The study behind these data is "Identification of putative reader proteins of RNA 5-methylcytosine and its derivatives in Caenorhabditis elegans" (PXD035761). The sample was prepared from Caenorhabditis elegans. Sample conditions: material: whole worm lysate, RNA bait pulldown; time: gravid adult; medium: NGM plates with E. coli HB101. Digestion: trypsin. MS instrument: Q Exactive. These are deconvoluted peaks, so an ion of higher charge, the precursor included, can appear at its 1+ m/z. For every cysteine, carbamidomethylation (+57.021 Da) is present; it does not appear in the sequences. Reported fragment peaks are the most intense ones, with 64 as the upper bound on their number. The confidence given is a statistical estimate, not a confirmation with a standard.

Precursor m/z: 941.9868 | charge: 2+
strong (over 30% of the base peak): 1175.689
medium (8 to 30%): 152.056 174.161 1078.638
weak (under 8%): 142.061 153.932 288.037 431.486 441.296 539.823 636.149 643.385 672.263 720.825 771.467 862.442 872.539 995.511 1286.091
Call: TGFGTDEPPPIQQQVLR - 60%
Precursor neutral mass: 1881.959 Da
Peak assignments:
643.385  y5
1078.638  y9
539.823  y9^2
1175.689  y10